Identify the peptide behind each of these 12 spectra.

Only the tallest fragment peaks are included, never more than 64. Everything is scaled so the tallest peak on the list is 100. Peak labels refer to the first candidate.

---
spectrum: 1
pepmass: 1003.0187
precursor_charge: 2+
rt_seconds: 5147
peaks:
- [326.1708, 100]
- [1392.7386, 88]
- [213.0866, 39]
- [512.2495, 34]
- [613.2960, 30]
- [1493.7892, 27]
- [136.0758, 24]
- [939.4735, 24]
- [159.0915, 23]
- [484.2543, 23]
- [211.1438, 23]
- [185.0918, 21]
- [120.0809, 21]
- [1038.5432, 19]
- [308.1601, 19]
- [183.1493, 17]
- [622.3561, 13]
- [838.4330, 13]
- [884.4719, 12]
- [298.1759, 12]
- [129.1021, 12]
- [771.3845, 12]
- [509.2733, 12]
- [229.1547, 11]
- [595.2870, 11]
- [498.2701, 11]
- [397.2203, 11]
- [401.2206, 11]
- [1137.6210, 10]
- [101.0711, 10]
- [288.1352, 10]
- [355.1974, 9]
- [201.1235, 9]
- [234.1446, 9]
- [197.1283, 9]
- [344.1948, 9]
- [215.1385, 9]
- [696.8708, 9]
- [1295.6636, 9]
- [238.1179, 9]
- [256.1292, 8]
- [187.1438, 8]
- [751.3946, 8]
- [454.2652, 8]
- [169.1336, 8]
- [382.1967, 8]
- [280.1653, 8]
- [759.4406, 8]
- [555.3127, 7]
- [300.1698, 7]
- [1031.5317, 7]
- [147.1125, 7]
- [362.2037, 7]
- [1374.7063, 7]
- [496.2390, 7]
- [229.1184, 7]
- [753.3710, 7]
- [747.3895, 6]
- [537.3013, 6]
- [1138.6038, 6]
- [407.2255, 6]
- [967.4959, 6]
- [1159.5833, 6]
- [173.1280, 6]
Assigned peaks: b3 = 326.1708; y13 = 1392.7386; b2 = 213.0866; b4 = 512.2495; b5 = 613.2960; y14 = 1493.7892; y8 = 939.4735; immonium W = 159.0915; a4 = 484.2543; PL internal = 211.1438; a2 = 185.0918; immonium F = 120.0809; y9 = 1038.5432; b3-H2O = 308.1601; PL-CO internal = 183.1493; y5 = 622.3561; y7 = 838.4330; a3 = 298.1759; y1-H2O = 129.1021; y4 = 509.2733; b5-H2O = 595.2870; PLWT internal = 498.2701; PLW internal = 397.2203; LWT internal = 401.2206; y10 = 1137.6210; immonium Q = 101.0711; WT internal = 288.1352; PGTV internal = 355.1974; TV internal = 201.1235; y2 = 234.1446; y3-H2O = 344.1948; y13^2+ = 696.8708; y12 = 1295.6636; TPG-H2O internal = 238.1179; TPG internal = 256.1292; y6 = 751.3946; PGTVV internal = 454.2652; PGTVVT internal = 555.3127; LW internal = 300.1698; y1 = 147.1125; y3 = 362.2037; y13-H2O = 1374.7063; y14^2+ = 747.3895; b9 = 967.4959; TV-CO internal = 173.1280
Proposed sequence: DPLWTPGTVVTSELFQSK (99%)
Calculated mass: 2004.0204 Da
Precursor error: +1.2 ppm
Bond coverage: 15 of 17
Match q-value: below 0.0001
Organism: Drosophila melanogaster
Residues whose order the peaks leave open: D1-P2, G7-T8

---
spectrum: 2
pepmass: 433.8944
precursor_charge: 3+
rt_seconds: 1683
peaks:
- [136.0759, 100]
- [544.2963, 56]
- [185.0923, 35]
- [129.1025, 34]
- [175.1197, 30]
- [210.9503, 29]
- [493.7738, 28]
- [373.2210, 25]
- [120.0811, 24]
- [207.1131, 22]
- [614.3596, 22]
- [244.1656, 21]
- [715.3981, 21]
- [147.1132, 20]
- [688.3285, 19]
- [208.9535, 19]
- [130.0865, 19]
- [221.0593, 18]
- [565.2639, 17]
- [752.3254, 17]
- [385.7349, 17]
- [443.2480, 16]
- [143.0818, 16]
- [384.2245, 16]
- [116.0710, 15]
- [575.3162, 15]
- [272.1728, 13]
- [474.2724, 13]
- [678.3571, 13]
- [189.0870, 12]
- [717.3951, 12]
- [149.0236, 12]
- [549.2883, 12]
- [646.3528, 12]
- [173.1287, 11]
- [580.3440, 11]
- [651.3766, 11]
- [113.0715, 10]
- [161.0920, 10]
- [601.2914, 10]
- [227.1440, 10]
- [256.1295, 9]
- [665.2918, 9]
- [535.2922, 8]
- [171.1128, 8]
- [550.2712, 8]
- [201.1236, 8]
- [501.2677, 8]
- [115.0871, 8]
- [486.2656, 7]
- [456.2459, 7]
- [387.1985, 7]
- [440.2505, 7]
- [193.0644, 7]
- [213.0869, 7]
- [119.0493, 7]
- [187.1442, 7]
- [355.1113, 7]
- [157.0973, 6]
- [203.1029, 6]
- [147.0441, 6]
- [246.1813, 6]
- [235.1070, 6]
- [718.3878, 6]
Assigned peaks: y9^2+ = 544.2963; a2 = 185.0923; y1 = 175.1197; y8^2+ = 493.7738; y5 = 614.3596; y6^2+ = 385.7349; y7^2+ = 443.2480; y9-H2O^2+ = 535.2922; PTQL internal = 440.2505; b2 = 213.0869
Proposed sequence: DPTTDRPTQLR (99%)
Calculated mass: 1298.6579 Da
Precursor error: +2.7 ppm
Bond coverage: 6 of 10
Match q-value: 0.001
Organism: Drosophila melanogaster
Residues whose order the peaks leave open: D1-P2, P7-L10

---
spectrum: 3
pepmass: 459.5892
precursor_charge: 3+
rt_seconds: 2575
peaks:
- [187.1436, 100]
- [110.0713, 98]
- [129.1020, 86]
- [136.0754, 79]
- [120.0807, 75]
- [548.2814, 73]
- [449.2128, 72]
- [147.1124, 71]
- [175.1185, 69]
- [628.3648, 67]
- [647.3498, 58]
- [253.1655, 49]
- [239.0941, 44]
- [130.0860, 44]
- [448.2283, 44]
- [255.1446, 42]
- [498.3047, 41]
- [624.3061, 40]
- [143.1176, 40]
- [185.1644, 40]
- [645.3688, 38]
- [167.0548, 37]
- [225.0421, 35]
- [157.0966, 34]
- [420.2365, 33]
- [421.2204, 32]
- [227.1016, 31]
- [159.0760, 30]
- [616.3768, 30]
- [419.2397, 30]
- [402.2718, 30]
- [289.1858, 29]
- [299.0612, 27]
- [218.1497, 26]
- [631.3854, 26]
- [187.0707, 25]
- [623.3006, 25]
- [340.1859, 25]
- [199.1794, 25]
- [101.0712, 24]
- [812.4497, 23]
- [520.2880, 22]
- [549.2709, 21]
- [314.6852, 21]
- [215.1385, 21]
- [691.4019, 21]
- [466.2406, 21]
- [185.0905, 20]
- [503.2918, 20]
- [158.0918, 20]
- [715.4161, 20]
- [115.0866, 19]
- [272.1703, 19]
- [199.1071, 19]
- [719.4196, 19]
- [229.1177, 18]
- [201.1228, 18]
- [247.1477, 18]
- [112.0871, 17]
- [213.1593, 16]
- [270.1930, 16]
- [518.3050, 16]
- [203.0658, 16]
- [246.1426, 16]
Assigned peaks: immonium H = 110.0713; y1-H2O = 129.1020; b5-NH3 = 548.2814; b4-NH3 = 449.2128; y1 = 147.1124; y6 = 628.3648; y1-NH3 = 130.0860; b4-H2O = 448.2283; HVPS internal = 421.2204; y4 = 402.2718; y3 = 289.1858; y2 = 218.1497; PEL internal = 340.1859; a1 = 101.0712; y8 = 812.4497; y6^2+ = 314.6852; b4 = 466.2406; y2-NH3 = 201.1228
Proposed sequence: QSLHVPSPELAAK (99%)
Calculated mass: 1375.7460 Da
Precursor error: -0.1 ppm
Bond coverage: 7 of 12
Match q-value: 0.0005
Residues whose order the peaks leave open: Q1-H4, P6-S7, P8-E9

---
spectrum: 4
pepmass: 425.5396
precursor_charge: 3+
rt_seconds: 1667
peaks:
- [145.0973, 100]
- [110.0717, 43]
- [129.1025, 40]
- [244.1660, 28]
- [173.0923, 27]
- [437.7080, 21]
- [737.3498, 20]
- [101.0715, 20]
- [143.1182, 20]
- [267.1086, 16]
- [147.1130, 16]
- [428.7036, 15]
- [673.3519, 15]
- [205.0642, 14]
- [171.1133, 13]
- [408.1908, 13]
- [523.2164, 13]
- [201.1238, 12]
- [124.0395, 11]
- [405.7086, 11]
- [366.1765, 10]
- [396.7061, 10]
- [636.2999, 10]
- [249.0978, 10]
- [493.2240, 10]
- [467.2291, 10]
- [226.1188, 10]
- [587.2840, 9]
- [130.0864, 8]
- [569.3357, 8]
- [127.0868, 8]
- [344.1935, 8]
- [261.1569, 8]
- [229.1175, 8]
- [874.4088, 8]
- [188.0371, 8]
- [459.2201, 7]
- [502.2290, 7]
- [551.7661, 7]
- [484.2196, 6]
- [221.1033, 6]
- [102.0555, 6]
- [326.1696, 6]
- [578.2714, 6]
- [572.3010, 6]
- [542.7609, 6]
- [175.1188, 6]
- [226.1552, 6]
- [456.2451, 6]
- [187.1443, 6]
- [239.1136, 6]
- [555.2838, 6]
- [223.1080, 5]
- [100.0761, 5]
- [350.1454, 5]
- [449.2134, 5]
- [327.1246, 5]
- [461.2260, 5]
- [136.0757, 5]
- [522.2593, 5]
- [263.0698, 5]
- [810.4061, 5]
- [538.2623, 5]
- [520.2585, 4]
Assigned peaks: a2 = 145.0973; immonium H = 110.0717; y1-H2O = 129.1025; a3 = 244.1660; b2 = 173.0923; y7^2+ = 437.7080; y6 = 737.3498; AV-CO internal = 143.1182; EH internal = 267.1086; y1 = 147.1130; y7-H2O^2+ = 428.7036; y6-CH4SO = 673.3519; AV internal = 171.1133; y3 = 408.1908; y4 = 523.2164; VE-CO internal = 201.1238; y7-CH4SO^2+ = 405.7086; VEH internal = 366.1765; y5 = 636.2999; EH-H2O internal = 249.0978; y8-H2O^2+ = 493.2240; y10^2+ = 587.2840; y1-NH3 = 130.0864; y3-CH4SO = 344.1935; y2 = 261.1569; VE internal = 229.1175; y7 = 874.4088; y4-CH4SO = 459.2201; y8^2+ = 502.2290; y9^2+ = 551.7661; HT-H2O internal = 221.1033; immonium E = 102.0555; y10-H2O^2+ = 578.2714; y5-CH4SO = 572.3010; y9-H2O^2+ = 542.7609; HT internal = 239.1136; y10-CH4SO^2+ = 555.2838; DM(+15.99) internal = 263.0698; y7-CH4SO = 810.4061; b5 = 538.2623
Proposed sequence: TAVEHTIDM(+15.99)NK (99%)
Calculated mass: 1273.5973 Da
Precursor error: -0.2 ppm
Bond coverage: 10 of 10
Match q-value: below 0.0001
Residues whose order the peaks leave open: none

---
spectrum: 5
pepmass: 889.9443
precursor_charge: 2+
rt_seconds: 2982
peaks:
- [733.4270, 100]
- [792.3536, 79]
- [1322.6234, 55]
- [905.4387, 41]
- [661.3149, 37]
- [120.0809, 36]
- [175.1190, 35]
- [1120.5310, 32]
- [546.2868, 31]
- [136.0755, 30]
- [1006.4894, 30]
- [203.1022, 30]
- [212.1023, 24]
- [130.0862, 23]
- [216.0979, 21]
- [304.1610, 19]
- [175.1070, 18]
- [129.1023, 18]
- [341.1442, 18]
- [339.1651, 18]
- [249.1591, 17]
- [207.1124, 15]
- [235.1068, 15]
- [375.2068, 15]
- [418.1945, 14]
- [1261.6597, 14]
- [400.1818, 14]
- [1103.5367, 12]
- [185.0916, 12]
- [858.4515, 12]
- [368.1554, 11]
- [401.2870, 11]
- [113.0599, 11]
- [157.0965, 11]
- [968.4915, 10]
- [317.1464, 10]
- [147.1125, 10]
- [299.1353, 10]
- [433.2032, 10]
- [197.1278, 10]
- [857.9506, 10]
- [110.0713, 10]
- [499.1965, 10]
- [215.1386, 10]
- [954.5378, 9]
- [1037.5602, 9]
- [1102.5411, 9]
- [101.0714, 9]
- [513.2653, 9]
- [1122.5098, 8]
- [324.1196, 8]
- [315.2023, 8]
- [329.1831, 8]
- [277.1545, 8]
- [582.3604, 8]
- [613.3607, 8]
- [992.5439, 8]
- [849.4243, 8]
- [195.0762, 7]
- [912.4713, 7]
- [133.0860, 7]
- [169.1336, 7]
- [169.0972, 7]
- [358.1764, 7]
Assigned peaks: y1 = 175.1190; b2 = 212.1023; b3 = 341.1442; y11-CH4SO = 1261.6597; precursor-CH4SO^2+ isotope = 858.4515; y3 = 401.2870; precursor-CH4SO^2+ = 857.9506; immonium H = 110.0713; y8 = 954.5378; b3-NH3 = 324.1196; y5 = 613.3607; b2-NH3 = 195.0762
Proposed sequence: NPEISHM(+15.99)LNNPDLLR (90%)
Calculated mass: 1777.8781 Da
Precursor error: -2.3 ppm
Bond coverage: 6 of 14
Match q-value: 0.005
Organism: Drosophila melanogaster
Residues whose order the peaks leave open: N1-P2, I4-M7, L8-N10, P11-D12

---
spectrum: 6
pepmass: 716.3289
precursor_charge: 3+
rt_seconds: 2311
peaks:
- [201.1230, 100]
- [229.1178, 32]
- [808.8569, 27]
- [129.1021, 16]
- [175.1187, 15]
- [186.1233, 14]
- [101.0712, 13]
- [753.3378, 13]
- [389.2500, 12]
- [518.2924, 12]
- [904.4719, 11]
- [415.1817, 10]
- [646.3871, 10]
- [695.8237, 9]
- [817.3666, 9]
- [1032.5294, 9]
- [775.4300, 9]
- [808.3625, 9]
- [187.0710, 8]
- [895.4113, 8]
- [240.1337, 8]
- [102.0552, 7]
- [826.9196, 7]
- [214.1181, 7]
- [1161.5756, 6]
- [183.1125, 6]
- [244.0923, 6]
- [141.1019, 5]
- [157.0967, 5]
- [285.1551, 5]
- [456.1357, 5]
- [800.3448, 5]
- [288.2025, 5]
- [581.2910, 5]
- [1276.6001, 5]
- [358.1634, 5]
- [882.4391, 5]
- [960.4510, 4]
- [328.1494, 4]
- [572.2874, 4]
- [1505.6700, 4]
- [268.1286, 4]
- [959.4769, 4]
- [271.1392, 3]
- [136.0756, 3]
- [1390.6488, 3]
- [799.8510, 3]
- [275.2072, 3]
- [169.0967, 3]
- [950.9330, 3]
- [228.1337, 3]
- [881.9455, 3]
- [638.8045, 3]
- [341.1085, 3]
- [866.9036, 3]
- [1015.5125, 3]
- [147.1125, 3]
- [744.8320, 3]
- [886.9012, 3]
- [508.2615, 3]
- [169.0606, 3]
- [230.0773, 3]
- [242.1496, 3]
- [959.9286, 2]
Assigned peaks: a2 = 201.1230; b2 = 229.1178; y13-NH3^2+ = 808.8569; GV-CO internal = 129.1021; y1 = 175.1187; y3-H2O^2+ = 186.1233; immonium Q = 101.0712; y12^2+ = 753.3378; y3 = 389.2500; y4 = 518.2924; y7 = 904.4719; b4 = 415.1817; y5 = 646.3871; y11^2+ = 695.8237; y13^2+ = 817.3666; y8 = 1032.5294; y6 = 775.4300; y13-H2O^2+ = 808.3625; EG internal = 187.0710; y15^2+ = 895.4113; immonium E = 102.0552; y9 = 1161.5756; QD internal = 244.0923; GV internal = 157.0967; GVQ internal = 285.1551; y2 = 288.2025; y9^2+ = 581.2910; y10 = 1276.6001; b3 = 358.1634; y9-H2O^2+ = 572.2874; y12 = 1505.6700; y11 = 1390.6488; y16-H2O^2+ = 950.9330; VQ internal = 228.1337; y10^2+ = 638.8045; y14^2+ = 866.9036; y8-NH3 = 1015.5125; y12-NH3^2+ = 744.8320; y15-NH3^2+ = 886.9012; EG-H2O internal = 169.0606; DN internal = 230.0773; y16^2+ = 959.9286
Proposed sequence: DLEGVQDNDEQEEKETIR (99%)
Calculated mass: 2145.9662 Da
Precursor error: -0.6 ppm
Bond coverage: 16 of 17
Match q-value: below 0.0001
Residues whose order the peaks leave open: D1-L2

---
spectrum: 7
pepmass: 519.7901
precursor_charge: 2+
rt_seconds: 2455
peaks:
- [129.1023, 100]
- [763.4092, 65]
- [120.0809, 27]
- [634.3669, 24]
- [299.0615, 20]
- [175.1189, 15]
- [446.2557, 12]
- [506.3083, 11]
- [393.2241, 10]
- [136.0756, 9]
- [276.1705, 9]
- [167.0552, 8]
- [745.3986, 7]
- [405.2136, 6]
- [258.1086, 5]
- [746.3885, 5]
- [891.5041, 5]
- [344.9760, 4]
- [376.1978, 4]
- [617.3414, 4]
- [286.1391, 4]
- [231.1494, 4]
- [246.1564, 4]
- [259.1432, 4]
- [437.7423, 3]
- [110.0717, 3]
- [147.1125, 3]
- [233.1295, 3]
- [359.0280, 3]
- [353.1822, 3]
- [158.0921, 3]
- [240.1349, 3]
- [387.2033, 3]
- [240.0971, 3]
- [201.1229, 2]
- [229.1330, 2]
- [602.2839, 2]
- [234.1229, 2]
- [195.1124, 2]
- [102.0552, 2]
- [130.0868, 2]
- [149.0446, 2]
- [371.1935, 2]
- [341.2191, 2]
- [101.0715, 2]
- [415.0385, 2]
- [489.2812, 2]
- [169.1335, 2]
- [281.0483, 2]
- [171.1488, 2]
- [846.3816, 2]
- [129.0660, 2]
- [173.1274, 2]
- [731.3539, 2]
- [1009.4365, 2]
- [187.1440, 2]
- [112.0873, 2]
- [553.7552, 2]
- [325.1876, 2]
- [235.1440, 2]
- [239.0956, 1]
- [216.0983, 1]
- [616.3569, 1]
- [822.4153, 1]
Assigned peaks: y6 = 763.4092; immonium F = 120.0809; y5 = 634.3669; y1 = 175.1189; y7^2+ = 446.2557; y4 = 506.3083; y3 = 393.2241; b2 = 276.1705; y6-H2O = 745.3986; b3 = 405.2136; EQ internal = 258.1086; y6-NH3 = 746.3885; y7 = 891.5041; y3-NH3 = 376.1978; y5-NH3 = 617.3414; y2 = 246.1564; b2-NH3 = 259.1432; y7-NH3^2+ = 437.7423; EQI-H2O internal = 353.1822; y1-NH3 = 158.0921; b3-H2O = 387.2033; EQ-H2O internal = 240.0971; immonium E = 102.0552; EQI internal = 371.1935; immonium Q = 101.0715; y4-NH3 = 489.2812; immonium R-NH3 = 112.0873
Proposed sequence: FKEQIFAR (99%)
Calculated mass: 1037.5658 Da
Precursor error: -0.2 ppm
Bond coverage: 7 of 7
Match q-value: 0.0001
Residues whose order the peaks leave open: none

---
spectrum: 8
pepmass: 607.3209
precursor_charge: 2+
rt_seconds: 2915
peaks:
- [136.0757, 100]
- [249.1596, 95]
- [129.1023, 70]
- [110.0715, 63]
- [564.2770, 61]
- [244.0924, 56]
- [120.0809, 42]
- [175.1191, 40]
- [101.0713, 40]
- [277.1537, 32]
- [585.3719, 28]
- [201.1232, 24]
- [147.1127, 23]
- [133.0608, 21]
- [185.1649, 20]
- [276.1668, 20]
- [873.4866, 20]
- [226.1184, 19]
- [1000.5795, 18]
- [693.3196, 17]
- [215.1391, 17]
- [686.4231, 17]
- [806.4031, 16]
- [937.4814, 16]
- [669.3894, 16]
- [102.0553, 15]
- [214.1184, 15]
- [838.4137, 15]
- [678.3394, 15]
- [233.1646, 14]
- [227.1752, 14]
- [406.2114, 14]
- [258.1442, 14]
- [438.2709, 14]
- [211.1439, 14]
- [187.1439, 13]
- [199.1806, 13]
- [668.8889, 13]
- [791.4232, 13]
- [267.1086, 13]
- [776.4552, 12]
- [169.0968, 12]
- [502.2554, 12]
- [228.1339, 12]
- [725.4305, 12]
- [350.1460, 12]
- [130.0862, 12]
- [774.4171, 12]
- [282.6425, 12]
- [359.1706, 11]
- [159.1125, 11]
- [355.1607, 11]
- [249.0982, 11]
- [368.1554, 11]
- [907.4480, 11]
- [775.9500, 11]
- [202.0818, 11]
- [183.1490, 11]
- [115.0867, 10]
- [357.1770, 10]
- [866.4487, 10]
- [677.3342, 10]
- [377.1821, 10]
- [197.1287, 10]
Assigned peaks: immonium Y = 136.0757; a2 = 249.1596; y1-H2O = 129.1023; immonium Q = 101.0713; b2 = 277.1537; y1 = 147.1127; y8-CH4SO = 873.4866; y8 = 937.4814; y7 = 838.4137; y3 = 406.2114; y2-NH3 = 258.1442; y1-NH3 = 130.0862; y7-CH4SO = 774.4171; b6-H2O = 677.3342
Proposed sequence: YIVTAM(+15.99)IMQK (85%)
Calculated mass: 1212.6247 Da
Precursor error: +2.1 ppm
Bond coverage: 4 of 9
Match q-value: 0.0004
Organism: Drosophila melanogaster
Residues whose order the peaks leave open: Y1-I2, T4-I7, M8-Q9

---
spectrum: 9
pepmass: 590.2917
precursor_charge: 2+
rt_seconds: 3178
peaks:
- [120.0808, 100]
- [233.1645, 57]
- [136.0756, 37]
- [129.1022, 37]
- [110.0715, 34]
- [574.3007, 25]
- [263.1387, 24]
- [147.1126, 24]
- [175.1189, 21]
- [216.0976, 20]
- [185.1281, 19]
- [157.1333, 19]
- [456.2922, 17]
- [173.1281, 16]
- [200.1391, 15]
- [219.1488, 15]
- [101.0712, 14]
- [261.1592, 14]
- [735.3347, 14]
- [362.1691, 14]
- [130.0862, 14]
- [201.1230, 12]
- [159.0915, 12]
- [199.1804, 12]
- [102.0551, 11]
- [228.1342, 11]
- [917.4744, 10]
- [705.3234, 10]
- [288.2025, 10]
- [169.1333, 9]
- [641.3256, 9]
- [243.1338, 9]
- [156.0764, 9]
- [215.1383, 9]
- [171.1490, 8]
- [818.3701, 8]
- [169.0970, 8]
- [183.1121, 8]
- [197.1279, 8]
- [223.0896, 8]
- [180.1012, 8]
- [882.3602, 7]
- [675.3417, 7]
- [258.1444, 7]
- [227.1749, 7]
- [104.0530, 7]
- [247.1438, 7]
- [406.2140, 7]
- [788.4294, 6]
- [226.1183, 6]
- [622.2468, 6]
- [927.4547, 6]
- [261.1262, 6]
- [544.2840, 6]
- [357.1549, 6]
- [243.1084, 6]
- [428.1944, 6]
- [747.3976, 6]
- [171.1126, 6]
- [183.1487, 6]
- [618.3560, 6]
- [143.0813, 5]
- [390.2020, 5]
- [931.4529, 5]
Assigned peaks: y1-H2O = 129.1022; y1 = 147.1126; b2 = 185.1281; a2 = 157.1333; y6 = 735.3347; y1-NH3 = 130.0862; y7-CH4SO = 818.3701; y7 = 882.3602; immonium M = 104.0530; y5 = 622.2468; y8-CH4SO = 931.4529
Proposed sequence: LALM(+15.99)LNDMDK (90%)
Calculated mass: 1178.5675 Da
Precursor error: +1.1 ppm
Bond coverage: 5 of 9
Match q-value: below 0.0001
Organism: Drosophila melanogaster
Residues whose order the peaks leave open: L1-A2, N6-D9

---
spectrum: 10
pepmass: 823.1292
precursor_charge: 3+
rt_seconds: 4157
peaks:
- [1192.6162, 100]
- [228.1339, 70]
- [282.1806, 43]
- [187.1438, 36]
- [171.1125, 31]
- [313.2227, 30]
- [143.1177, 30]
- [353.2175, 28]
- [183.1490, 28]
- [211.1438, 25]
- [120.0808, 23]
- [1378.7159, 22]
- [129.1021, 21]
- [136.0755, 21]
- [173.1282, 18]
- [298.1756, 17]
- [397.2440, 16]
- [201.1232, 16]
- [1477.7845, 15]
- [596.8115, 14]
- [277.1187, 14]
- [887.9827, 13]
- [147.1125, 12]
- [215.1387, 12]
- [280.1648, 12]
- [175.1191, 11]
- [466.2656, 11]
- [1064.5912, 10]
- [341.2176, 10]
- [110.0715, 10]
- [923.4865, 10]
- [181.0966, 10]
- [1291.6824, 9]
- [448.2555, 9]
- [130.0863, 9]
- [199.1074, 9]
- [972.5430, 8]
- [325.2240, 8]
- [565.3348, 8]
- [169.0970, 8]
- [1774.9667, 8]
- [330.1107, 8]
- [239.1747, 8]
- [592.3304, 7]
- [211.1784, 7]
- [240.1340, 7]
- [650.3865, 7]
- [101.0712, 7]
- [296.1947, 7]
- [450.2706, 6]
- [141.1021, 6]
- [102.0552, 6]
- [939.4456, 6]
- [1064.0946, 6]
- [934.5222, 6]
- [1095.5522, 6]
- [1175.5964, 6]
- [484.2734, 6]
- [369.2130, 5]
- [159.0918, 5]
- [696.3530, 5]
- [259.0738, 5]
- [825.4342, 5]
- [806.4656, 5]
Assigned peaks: y10 = 1192.6162; b3 = 228.1339; PLA internal = 282.1806; b2 = 171.1125; a4 = 313.2227; a2 = 143.1177; PLAA internal = 353.2175; y12 = 1378.7159; PTV internal = 298.1756; PTVV internal = 397.2440; y13 = 1477.7845; y10^2+ = 596.8115; y16^2+ = 887.9827; PTV-H2O internal = 280.1648; y1 = 175.1191; y20^2+ isotope = 1064.5912; b4 = 341.2176; immonium H = 110.0715; y7 = 923.4865; y11 = 1291.6824; y16 = 1774.9667; AAP internal = 240.1340; immonium Q = 101.0712; PLAAP internal = 450.2706; y20^2+ = 1064.0946; y10-NH3 = 1175.5964; PTVVS internal = 484.2734; APTV internal = 369.2130; y5 = 696.3530
Proposed sequence: GLGLPLAAPTVVSVPTAVQQQQHR (99%)
Calculated mass: 2466.3707 Da
Precursor error: -2.0 ppm
Bond coverage: 11 of 23
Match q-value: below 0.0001
Organism: Drosophila melanogaster
Residues whose order the peaks leave open: G1-L2, P5-A8, P9-V11, P15-A17, V18-Q19, Q20-H23

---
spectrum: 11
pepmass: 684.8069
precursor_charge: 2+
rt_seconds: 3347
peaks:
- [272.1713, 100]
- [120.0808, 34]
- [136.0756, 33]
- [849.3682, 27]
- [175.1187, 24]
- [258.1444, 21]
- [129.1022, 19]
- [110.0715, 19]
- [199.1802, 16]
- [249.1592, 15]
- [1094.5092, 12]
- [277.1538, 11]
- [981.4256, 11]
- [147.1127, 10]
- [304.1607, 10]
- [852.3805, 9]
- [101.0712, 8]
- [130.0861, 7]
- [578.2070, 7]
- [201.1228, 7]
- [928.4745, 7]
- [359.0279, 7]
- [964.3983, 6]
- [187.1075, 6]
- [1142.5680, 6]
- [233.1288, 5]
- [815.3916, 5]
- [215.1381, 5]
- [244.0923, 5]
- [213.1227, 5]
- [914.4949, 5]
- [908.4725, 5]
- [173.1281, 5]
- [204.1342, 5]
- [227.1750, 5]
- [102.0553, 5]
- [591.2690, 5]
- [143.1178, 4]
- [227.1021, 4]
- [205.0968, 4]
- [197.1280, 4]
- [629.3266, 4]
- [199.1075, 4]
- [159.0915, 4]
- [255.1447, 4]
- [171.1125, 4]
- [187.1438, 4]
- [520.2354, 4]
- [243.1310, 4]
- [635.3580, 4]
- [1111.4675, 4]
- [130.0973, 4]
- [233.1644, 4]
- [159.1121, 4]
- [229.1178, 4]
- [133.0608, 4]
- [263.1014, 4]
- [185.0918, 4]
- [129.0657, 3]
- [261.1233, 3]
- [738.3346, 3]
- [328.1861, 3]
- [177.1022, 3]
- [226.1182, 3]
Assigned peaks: y2 = 272.1713; immonium F = 120.0808; immonium Y = 136.0756; y7 = 849.3682; y1 = 175.1187; b3 = 258.1444; PYSDD internal = 578.2070; y8 = 964.3983; PY-CO internal = 233.1288; GL-CO internal = 143.1178; y2-NH3 = 255.1447; GL internal = 171.1125; b5 = 520.2354; y9 = 1111.4675; FD internal = 263.1014; PY internal = 261.1233
Proposed sequence: SGLFDPYSDDPR (90%)
Calculated mass: 1367.5994 Da
Precursor error: -0.1 ppm
Bond coverage: 5 of 11
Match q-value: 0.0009
Organism: Drosophila melanogaster
Residues whose order the peaks leave open: S1-L3, P6-D10

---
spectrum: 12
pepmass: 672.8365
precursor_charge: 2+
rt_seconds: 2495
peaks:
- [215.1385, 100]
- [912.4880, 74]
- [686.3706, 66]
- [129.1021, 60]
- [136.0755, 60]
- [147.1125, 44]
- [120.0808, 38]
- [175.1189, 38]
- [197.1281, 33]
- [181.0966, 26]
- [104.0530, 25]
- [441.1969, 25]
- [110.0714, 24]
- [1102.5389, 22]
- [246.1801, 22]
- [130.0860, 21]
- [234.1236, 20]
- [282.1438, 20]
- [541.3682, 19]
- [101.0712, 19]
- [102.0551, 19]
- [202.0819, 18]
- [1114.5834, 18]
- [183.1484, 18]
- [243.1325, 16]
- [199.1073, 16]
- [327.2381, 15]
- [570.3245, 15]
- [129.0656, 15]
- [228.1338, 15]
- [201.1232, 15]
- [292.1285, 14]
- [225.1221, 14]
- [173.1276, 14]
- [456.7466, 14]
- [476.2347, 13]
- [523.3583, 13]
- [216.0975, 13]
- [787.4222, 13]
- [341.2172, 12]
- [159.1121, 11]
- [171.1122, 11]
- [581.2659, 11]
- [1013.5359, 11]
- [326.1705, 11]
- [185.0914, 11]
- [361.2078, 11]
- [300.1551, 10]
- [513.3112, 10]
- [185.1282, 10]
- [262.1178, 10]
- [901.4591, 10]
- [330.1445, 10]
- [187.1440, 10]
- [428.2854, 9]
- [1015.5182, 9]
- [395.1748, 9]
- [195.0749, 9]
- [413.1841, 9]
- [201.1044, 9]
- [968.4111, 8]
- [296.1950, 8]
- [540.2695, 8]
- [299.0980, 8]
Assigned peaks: a2 = 215.1385; y6 = 686.3706; y1-H2O = 129.1021; y1 = 147.1125; PLDD internal = 441.1969; y10 = 1102.5389; y2 = 246.1801; y1-NH3 = 130.0860; a1 = 102.0551; b2 = 243.1325; b2-H2O = 225.1221; y4 = 476.2347; y7 = 787.4222; PLD internal = 326.1705; y3 = 361.2078; y8 = 901.4591; y9 = 1015.5182; PLDDV internal = 540.2695
Proposed sequence: EISNNTPLDDVK (99%)
Calculated mass: 1343.6569 Da
Precursor error: +1.2 ppm
Bond coverage: 9 of 11
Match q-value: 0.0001
Organism: Drosophila melanogaster
Residues whose order the peaks leave open: E1-I2, P7-L8

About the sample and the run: Sampled organism(s): Drosophila melanogaster. Protease: trypsin. These are HCD spectra acquired on Q Exactive.